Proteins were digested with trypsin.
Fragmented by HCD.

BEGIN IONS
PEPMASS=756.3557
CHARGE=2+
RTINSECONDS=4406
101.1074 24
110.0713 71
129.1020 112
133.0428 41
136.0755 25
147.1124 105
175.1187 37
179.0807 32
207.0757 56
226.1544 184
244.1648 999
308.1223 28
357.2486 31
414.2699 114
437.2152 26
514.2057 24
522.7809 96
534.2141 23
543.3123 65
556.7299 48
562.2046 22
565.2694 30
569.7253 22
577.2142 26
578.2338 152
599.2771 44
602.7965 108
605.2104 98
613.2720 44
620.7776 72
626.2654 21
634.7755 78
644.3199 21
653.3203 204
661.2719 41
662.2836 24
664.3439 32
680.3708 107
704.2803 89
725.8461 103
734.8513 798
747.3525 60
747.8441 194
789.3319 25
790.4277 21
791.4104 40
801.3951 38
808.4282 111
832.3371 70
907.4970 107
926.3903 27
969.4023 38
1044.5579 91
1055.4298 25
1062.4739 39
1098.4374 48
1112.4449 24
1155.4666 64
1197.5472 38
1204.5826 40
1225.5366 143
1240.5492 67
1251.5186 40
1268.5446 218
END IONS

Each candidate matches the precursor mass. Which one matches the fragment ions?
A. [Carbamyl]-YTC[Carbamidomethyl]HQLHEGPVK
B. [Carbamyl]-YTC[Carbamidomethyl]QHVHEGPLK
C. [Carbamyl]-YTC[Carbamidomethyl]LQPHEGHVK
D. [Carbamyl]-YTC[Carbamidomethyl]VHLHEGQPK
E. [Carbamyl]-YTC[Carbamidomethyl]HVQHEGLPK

The answer is E, [Carbamyl]-YTC[Carbamidomethyl]HVQHEGLPK. The b and y ion matches total 12 for A, 17 for B, 8 for C, 13 for D and 24 for E.

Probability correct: 99%
Peak identities: [(101.1074, "immonium K"), (110.0713, "immonium H"), (129.1020, "y1-H2O"), (133.0428, "immonium C(cam)"), (136.0755, "immonium Y"), (147.1124, "y1"), (179.0807, "a1"), (207.0757, "b1"), (226.1544, "y2-H2O"), (244.1648, "y2"), (308.1223, "b2"), (357.2486, "y3"), (414.2699, "y4"), (437.2152, "internal HEGL"), (522.7809, "y9(2+)"), (543.3123, "y5"), (569.7253, "b9-NH3(2+)"), (577.2142, "a4"), (578.2338, "b9(2+)"), (602.7965, "y10(2+)"), (605.2104, "b4"), (626.2654, "b10-NH3(2+)"), (634.7755, "b10(2+)"), (644.3199, "y11-H2O(2+)"), (653.3203, "y11(2+)"), (680.3708, "y6"), (704.2803, "b5"), (747.3525, "p-H2O(2+)"), (747.8441, "p-NH3(2+)"), (808.4282, "y7"), (832.3371, "b6"), (907.4970, "y8"), (969.4023, "b7"), (1044.5579, "y9"), (1098.4374, "b8"), (1155.4666, "b9"), (1204.5826, "y10"), (1240.5492, "a10"), (1251.5186, "b10-NH3"), (1268.5446, "b10")]